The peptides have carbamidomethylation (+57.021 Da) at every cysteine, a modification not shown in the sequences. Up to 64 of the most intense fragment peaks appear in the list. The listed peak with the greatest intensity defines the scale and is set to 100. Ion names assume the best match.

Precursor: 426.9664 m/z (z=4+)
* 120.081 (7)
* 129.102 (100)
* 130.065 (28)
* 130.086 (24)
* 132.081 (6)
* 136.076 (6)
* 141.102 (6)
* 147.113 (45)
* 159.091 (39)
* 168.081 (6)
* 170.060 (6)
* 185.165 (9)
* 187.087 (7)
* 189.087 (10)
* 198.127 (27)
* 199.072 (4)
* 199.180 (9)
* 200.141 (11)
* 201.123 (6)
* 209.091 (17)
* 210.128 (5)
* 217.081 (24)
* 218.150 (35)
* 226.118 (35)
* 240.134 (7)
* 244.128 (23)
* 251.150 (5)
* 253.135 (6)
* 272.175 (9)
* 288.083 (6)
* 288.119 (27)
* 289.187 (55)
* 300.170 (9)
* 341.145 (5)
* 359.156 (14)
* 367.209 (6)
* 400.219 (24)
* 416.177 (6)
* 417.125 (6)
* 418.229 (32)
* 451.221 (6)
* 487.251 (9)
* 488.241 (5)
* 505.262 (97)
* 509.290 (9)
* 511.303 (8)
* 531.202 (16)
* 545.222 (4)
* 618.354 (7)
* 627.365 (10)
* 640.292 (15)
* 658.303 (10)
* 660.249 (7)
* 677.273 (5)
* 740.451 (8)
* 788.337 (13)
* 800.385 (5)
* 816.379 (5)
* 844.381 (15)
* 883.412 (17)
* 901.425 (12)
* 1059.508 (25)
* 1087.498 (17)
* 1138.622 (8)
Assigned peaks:
y1 +K 147.113
y2 +A 218.150
y3 +A 289.187
y4 +E 418.229
y5 +S 505.262
y5(2+) 253.135
b2 +DK 244.128
b3 +N(+0.98) 359.156
b4 +G 416.177
b5 +D 531.202
b6 +E 660.249
b7 +K 788.337
b8 +L 901.425
b8(2+) 451.221
b9 +W 1087.498
y1-H2O 129.102
y1-NH3 130.086
y2-H2O 200.141
y2-NH3 201.123
y4-H2O 400.219
y5-H2O 487.251
b2-H2O 226.118
b3-H2O 341.145
b8-H2O 883.412
a9 1059.508
int SE-CO 189.087
int SE-H2O 199.072
int SE 217.081
int LW-CO 272.175
int N(+0.98)GD 288.083
int SEA 288.119
int LW 300.170
int N(+0.98)GDE 417.125
imm W 159.091
ID: DKN(+0.98)GDEKLWLSEAAK
Confidence: near certain
Monoisotopic mass: 1703.8366 Da | Precursor error: -0.1 ppm | Intensity explained: 74% | Backbone bonds with an ion: 13 of 14 | Source protein: Glucose-6-phosphate 1-epimerase (SMACR_04833, A0A8S8ZRA4) | Residues whose order the peaks leave open: D1-K2

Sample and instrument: Sample species: Sordaria macrospora. The sample: strain: R19027 (wild type); genotype: wild type; genome: PRJNA391581; material: mycelium; time: 7 days; medium: BMM liquid medium; method: trypsin digestion, pH 8. Enzyme used for proteolysis: trypsin.